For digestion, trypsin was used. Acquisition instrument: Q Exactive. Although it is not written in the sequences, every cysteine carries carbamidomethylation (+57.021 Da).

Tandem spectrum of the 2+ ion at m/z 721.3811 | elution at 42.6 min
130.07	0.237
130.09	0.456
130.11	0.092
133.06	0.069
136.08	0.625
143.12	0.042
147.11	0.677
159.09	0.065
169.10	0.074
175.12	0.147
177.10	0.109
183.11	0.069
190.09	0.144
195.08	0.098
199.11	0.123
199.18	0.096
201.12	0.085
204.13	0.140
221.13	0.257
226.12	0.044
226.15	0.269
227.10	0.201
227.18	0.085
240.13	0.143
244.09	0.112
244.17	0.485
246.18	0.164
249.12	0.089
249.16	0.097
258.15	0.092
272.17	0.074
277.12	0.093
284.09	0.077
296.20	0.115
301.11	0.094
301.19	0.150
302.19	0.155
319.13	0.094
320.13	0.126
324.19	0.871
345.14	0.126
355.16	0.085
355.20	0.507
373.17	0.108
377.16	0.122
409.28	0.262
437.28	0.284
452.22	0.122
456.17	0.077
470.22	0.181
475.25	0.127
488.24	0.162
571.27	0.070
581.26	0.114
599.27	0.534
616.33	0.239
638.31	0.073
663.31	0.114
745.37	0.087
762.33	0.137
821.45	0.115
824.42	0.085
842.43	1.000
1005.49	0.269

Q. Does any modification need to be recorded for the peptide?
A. Yes, the following: cyclisation to pyroglutamate on the N-terminus.

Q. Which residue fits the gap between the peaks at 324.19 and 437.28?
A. The spacing comes out at 113.09. That corresponds to leucine or isoleucine (L/I), residue mass 113.08.

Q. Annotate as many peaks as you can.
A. 147.11 [y1 +K], 244.17 [y2 +P], 488.24 [y4 +DE], 616.33 [y5 +K], 745.37 [y6 +E], 842.43 [y7 +P], 1005.49 [y8 +Y], 324.19 [b3 +(pyro)-QVL], 437.28 [b4 +L], 130.09 [y1-NH3], 226.15 [y2-H2O], 355.20 [y3-H2O], 470.22 [y4-H2O], 824.42 [y7-H2O], 183.11 [a2], 296.20 [a3], 409.28 [a4], 199.11 [PE-CO internal], 199.18 [LL-CO internal], 227.10 [PE internal], 227.18 [LL internal], 240.13 [EK-H2O internal], 258.15 [EK internal], 355.16 [EKD-H2O internal], 373.17 [EKD internal], 599.27 [PEKDE internal], 136.08 [immonium Y]

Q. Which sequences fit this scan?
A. (pyro)-QVLLYPEKDEPK - 0.99

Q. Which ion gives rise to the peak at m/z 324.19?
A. m/z 324.19 is assigned as b3, that is, the first 3 residues (QVL), charge 1+.

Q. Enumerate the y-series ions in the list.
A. y1, y2, y4, y5, y6, y7 and y8.

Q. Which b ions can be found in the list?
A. b3 and b4.

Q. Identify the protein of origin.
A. Apolipoprotein B (APOB, A0A3Q2HRX3), residues 135 to 146.